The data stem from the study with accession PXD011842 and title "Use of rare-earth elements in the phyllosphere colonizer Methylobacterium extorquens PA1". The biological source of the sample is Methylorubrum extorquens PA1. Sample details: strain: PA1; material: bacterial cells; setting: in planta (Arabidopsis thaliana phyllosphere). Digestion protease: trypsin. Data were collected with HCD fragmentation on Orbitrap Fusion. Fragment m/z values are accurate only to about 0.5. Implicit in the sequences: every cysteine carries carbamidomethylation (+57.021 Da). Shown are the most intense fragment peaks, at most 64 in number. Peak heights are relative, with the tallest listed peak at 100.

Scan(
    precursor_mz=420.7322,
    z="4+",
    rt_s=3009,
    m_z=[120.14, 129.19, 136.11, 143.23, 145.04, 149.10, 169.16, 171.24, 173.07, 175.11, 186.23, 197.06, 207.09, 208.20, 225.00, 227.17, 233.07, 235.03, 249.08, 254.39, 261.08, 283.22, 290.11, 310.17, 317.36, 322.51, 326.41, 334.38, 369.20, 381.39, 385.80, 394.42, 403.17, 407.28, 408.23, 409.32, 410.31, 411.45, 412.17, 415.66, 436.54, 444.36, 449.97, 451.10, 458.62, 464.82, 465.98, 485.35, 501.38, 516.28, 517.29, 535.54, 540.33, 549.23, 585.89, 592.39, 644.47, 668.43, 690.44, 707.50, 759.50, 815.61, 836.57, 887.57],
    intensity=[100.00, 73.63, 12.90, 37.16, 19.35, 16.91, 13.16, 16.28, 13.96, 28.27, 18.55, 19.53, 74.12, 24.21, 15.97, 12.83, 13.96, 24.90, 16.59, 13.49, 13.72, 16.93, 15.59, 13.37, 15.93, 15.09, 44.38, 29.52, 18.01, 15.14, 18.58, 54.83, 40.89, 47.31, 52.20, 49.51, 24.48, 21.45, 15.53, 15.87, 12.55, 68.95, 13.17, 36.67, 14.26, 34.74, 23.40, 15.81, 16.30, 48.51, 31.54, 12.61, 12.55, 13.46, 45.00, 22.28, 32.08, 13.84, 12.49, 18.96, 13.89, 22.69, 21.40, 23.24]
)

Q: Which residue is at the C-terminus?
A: Residue: arginine (R).

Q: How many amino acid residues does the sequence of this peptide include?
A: Peptide length = 16 residues.

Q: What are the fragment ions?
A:
y1 +R: 175.11
y3 +VE: 403.17
y4 +L: 516.28
y5 +K: 644.47
y6 +D: 759.50
y8 +GA: 887.57
y8++: 444.36
y11++ +GLI: 585.89
b2 +DG: 173.07
b6-H2O: 549.23
a2: 145.04

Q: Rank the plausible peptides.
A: DGLSHGLIGADKLVER 99%

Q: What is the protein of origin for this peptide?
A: AAA family ATPase (BK022_25180, A0A1S1P0Q3), residues 24 to 39.

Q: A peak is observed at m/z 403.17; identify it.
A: mz=403.17; ion=y3; description=the last 3 residues (VER), charge 1+